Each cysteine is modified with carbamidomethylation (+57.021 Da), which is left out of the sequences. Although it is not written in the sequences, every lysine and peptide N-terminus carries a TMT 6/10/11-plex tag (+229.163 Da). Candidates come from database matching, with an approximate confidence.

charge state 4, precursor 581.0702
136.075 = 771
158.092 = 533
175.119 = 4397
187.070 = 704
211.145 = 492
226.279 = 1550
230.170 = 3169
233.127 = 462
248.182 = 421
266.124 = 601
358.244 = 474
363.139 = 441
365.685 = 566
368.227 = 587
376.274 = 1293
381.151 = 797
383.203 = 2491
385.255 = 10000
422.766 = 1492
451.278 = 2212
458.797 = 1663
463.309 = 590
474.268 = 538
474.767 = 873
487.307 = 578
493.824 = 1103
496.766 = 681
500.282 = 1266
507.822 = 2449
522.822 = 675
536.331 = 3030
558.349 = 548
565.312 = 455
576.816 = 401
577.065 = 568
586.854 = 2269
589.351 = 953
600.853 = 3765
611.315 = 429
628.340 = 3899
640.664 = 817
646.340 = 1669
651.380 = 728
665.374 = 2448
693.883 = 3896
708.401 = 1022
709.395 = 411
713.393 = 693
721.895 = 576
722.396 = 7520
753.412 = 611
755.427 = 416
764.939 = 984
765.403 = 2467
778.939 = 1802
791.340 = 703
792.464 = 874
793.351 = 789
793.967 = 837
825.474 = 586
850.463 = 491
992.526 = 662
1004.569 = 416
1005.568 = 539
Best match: KGAEGLGEEGGLHQDPLR, 0.99
Modified residues: only the fixed ones
Calculated monoisotopic mass: 2320.2541 Da
Error: -1.0 ppm
Explained intensity: 72%
Cleavages seen: 14 of 17
Source protein: Ubiquitin carboxyl-terminal hydrolase 36 (USP36, Q9P275)
Protein positions: 918-935
Neutral mass: 2320.252 Da
Residues whose order the peaks leave open: K1-A3, P16-L17
Peak annotations: 385.26: y3; 722.40: b11^2+; 175.12: y1; 628.34: y5; 693.88: b10^2+; 600.85: b8^2+; 230.17: whole tag; 536.33: b7^2+; 383.20: y6^2+; 765.40: y6; 507.82: b6^2+; 665.37: b9^2+; 451.28: b5^2+; 778.94: b12^2+; 646.34: b15^3+; 422.77: b4^2+; 500.28: y4; 381.15: internal HQD; 187.07: internal EG; 713.39: b11-18^2+; 496.77: y9^2+; 992.53: y9; 266.12: internal HQ; 368.23: y3-17; 577.07: prec-17^4+ 13C; 158.09: y1-17; 211.15: internal PL; 358.24: b3^2+; 565.31: b13^3+; 611.32: y5-17; 576.82: prec-17^4+

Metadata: Sample: Homo sapiens. Peptides were generated by digestion with trypsin. The mass spectrometer used was Orbitrap Fusion, with HCD as the fragmentation method.